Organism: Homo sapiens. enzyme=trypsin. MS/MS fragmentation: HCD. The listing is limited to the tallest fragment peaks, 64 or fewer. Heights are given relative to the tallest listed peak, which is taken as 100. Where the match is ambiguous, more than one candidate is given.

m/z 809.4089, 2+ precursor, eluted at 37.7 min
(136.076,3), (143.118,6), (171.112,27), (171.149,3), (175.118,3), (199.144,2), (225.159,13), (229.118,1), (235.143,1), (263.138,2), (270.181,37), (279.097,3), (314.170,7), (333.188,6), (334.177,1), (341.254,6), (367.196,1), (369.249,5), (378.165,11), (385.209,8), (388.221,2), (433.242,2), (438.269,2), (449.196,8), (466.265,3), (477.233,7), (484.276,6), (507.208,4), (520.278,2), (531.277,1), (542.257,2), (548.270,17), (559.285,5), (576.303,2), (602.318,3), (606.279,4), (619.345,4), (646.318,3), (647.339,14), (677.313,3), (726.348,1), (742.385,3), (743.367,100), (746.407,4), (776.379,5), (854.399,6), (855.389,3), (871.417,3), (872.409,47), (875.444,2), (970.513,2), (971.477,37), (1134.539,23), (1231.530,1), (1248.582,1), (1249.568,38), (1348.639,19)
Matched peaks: 175.118 is y1 | 333.188 is y3 | 559.285 is y5 | 646.318 is y6 | 743.367 is y7 | 872.409 is y8 | 971.477 is y9 | 1134.539 is y10 | 1249.568 is y11 | 1348.639 is y12 | 171.112 is b2 | 270.181 is b3 | 369.249 is b4 | 484.276 is b5 | 647.339 is b6 | 746.407 is b7 | 875.444 is b8 | 542.257 is y5-NH3 | 854.399 is y8-H2O | 855.389 is y8-NH3 | 477.233 is y9-H2O^2 | 466.265 is b5-H2O | 143.118 is a2 | 341.254 is a4 | 619.345 is a6 | 171.149 is int(VV-CO) | 199.144 is int(VV) | 229.118 is int(VE) | 235.143 is int(YV-CO) | 263.138 is int(YV) | 279.097 is int(DY) | 314.170 is int(VVD) | 378.165 is int(VDY) | 385.209 is int(AVVD) | 507.208 is int(DYVE) | 136.076 is Y immonium
Best candidate: VAVVDYVEPSPQ[Deamidated]GTR
Probability correct: 0.99
Modified residues: deamidation on Q12
Formula: C71H112N18O25
Monoisotopic mass: 1616.8046 Da
Precursor mass error: -0.8 ppm
Protein match: Thioredoxin reductase 2, mitochondrial (TXNRD2, Q9NNW7)
Taxon: Homo sapiens
Order not fixed by the main ion series: V1-A2, P11-Q12, G13-T14